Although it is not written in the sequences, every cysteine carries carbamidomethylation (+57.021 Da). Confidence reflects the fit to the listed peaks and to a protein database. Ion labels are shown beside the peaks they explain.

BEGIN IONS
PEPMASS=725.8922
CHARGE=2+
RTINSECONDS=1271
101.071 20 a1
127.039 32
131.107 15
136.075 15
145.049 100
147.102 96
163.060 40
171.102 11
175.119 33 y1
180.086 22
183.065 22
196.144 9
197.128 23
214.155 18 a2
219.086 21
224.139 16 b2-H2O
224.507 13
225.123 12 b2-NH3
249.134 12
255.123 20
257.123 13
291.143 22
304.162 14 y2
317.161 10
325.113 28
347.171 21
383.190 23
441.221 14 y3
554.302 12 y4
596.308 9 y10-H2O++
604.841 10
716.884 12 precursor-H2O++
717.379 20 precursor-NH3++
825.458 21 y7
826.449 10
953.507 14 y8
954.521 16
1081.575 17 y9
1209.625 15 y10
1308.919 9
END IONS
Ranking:
- QLQQQSAILHER	0.99
Mods: none
Chemical formula: C61H103N21O20
Precursor mass error: +0.7 ppm
Bond coverage: 8 of 11
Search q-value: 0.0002
Source protein: Uncharacterized protein (CHLRE_13g567500v5, A0A2K3CZI3)
Protein positions: 1057-1068

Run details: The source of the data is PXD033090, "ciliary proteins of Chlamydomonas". The sample comes from Chlamydomonas reinhardtii. The sample: strain: 21gr (CC-1690, mt+); genotype: wild type; material: cilia. Protease: trypsin. Instrument: Q Exactive HF, HCD.